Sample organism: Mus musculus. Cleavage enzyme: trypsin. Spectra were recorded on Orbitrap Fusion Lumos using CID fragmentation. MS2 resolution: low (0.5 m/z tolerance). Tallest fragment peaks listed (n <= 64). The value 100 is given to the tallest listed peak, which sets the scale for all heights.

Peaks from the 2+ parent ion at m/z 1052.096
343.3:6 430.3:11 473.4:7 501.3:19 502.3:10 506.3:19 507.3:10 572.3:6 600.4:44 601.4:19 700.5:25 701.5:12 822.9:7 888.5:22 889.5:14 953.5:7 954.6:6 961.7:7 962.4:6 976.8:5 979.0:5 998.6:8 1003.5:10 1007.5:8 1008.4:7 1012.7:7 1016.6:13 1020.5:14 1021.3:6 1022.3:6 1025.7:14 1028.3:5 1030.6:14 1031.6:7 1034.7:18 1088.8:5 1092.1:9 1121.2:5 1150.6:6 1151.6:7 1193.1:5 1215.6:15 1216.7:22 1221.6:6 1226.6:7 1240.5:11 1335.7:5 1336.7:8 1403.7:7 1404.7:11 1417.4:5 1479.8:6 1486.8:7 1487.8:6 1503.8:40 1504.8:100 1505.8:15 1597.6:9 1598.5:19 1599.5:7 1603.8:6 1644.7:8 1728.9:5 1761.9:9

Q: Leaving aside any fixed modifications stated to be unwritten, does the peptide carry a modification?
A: Yes - a TMT 6/10/11-plex tag on the N-terminus and a TMT 6/10/11-plex tag on K16.

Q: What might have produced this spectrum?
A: [+229.1629]-ISAVPANAFDSTPNLK[+229.1629], confident, 99%

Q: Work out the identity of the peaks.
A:
- b4, 600.4
- y12, 1503.8
- y4, 700.5
- y6, 888.5
- b3, 501.3
- b4 isotope, 601.4
- b10, 1215.6
- y6 isotope, 889.5
- y4 isotope, 701.5
- b2, 430.3
- y7, 1003.5
- a3, 473.4
- b12, 1403.7
- y12-NH3, 1486.8
- b8, 953.5
- y9, 1221.6
- a4, 572.3
- y8, 1150.6
- y12-NH3 isotope, 1487.8
- b1, 343.3
- y10, 1335.7

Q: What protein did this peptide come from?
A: Podocan (Podn, Q7TQ62), residues 535 to 550.

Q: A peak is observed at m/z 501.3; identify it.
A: The identity of the m/z 501.3 peak is b3: the first 3 residues (ISA), charge 1+.